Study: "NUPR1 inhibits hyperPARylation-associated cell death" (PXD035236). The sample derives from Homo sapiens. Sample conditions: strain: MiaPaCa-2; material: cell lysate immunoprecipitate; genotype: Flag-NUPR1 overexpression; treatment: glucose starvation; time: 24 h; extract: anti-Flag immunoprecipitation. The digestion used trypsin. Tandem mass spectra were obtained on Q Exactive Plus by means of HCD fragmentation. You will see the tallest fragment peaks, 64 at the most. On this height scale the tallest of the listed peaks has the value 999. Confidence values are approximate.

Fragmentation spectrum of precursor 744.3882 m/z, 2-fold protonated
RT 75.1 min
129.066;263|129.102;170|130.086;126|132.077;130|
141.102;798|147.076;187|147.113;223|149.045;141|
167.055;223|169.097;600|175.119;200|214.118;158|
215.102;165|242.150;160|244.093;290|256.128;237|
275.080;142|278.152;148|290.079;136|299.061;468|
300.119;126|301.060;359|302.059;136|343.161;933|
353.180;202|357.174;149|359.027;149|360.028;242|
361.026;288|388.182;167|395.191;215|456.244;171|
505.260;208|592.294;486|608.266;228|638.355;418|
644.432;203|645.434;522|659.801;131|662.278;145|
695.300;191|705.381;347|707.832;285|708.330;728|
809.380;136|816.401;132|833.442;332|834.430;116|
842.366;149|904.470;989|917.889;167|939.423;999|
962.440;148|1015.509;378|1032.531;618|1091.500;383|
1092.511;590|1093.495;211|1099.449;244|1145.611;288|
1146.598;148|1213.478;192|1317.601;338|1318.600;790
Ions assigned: 129.102 y(1)-H2O | 130.086 y(1)-NH3 | 147.113 y(1) | 215.102 b(2) | 343.161 b(3) | 357.174 DQL internal | 456.244 b(4) | 505.260 y(4) | 592.294 y(5) | 705.381 y(6) | 816.401 y(7)-NH3 | 833.442 y(7) | 904.470 y(8) | 1015.509 y(9)-NH3 | 1032.531 y(9) | 1145.611 y(10)
Peptide call: VDQLQAQLSTQEK
How sure: 0.99
Calculated mass: 1486.7627 Da
Share of listed intensity explained: 30%
Bonds covered: 9 of 12
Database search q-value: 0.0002
Neutral mass: 1486.762 Da